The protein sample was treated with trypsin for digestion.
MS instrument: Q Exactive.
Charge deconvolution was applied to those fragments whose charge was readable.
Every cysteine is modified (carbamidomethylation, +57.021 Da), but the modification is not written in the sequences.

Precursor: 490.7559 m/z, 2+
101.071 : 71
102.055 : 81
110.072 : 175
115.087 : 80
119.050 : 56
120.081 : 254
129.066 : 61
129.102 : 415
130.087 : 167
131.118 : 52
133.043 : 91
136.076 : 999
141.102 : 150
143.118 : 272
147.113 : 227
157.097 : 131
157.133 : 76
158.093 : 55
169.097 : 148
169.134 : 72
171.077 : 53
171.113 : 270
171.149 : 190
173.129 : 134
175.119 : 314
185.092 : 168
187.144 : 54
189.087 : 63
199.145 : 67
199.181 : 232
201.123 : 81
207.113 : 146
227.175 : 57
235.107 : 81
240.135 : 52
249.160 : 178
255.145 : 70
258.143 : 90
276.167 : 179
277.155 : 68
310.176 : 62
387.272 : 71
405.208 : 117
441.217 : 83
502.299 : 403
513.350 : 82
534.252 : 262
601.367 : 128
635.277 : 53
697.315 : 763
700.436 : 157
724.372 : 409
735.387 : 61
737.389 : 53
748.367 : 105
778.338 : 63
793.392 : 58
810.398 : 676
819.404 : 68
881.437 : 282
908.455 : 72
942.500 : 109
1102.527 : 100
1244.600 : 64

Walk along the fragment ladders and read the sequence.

Charge 2+ and m/z 490.7559 put the neutral mass of the precursor at 979.497 Da.

y ions, from the C-terminus, starting at water plus a proton (19.018):
y1 175.119: +156.101 = R
y2 276.167: +101.048 = T
y3 405.208: +129.041 = E
y4 534.252: +129.044 = E
y5 697.315: +163.063 = Y
y6 810.398: +113.083 = L/I
y7 881.437: +71.039 = A
Remainder from the last y ion to MH+: 99.07 = V

Answer: the peptide is VAIYEETR, with calculated mass 979.497 Da. Caveat: nothing in these steps tells L from I.

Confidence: confident
Fragment assignments:
ion	m/z
immonium E	102.055
immonium Y	136.076
a2+	143.118
y1-NH3+	158.093
b2+	171.113
y1+	175.119
int. IY-CO	249.160
y2+	276.167
int. IY	277.155
y3+	405.208
y4+	534.252
y5+	697.315
y6+	810.398
y7+	881.437